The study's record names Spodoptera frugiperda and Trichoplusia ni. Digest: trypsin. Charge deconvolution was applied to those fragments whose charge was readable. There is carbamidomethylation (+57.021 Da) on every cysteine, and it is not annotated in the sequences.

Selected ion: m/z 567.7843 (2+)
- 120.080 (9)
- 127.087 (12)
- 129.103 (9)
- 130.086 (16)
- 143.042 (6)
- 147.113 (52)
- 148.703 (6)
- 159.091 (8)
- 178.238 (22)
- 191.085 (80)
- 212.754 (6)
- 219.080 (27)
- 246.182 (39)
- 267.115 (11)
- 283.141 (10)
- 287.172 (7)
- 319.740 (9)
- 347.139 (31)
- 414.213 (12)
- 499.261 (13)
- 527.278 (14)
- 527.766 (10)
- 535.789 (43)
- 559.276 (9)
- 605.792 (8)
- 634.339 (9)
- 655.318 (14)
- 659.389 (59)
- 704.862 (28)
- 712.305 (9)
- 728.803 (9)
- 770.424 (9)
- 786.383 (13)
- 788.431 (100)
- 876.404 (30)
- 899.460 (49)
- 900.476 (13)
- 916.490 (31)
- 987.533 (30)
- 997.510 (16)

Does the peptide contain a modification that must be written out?
Affirmative: oxidation on M1.

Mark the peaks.
- 147.113: y1 +K
- 246.182: y2 +V
- 659.389: y6
- 788.431: y7 +E
- 916.490: y8 +Q
- 987.533: y9 +A
- 219.080: b2 +M[Oxidation]A
- 347.139: b3 +Q
- 129.103: y1-H2O
- 130.086: y1-NH3
- 770.424: y7-H2O
- 899.460: y8-NH3
- 283.141: b3-CH4SO
- 712.305: b7-CH4SO
- 191.085: a2
- 535.789: parent-CH4SO++
- 559.276: parent-NH3++
- 414.213: internal GGWI
- 159.091: Imm-W

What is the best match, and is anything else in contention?
M[Oxidation]AQEGGWIVK
How sure: 0.99
Close rivals: none

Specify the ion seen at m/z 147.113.
The peak at m/z 147.113 belongs to y1, i.e. the last residue (K), charge 1+.

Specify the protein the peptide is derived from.
Methanethiol oxidase (LOC113496966, A0A7E5VV14, Trichoplusia ni), residues 416 to 425.